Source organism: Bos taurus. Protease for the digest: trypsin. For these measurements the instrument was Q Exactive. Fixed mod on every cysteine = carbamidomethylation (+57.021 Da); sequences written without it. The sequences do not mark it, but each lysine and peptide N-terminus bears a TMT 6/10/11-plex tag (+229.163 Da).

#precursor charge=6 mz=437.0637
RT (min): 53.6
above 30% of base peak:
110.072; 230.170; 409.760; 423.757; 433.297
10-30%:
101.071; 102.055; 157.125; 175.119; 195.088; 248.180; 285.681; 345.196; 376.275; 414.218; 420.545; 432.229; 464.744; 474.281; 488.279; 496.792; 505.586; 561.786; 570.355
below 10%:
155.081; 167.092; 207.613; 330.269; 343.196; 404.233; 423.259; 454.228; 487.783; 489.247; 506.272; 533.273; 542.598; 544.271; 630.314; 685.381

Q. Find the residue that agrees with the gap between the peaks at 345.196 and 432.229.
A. The gap is 87.033, which matches serine (S), residue mass 87.032.

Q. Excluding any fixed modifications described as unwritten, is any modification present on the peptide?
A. Modifications to report: none.

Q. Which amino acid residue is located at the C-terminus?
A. K (lysine).

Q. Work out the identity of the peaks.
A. y1 (376.275), y2 (433.297), y3 (570.355), y3(2+) (285.681), y4 (685.381), y4(2+) (343.196), y6(2+) (464.744), y7(2+) (533.273), y8(2+) (561.786), y9(2+) (630.314), y9(3+) (420.545), y10(3+) (454.228), y12(3+) (505.586), b1 (345.196), b2 (432.229), b3 (489.247), b4(2+) (423.757), b5(2+) (488.279), b2-H2O (414.218), a2 (404.233), internal-GP (155.081), internal-HG-CO (167.092), internal-HG (195.088), Imm-Q (101.071), Imm-E (102.055), Imm-H (110.072), tag ion (230.170)

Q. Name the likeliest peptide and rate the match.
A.
  DSGKEQGPTHGHGWDHGK (99%)

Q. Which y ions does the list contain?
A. y1, y2, y3, y4, y6, y7, y8, y9, y10 and y12.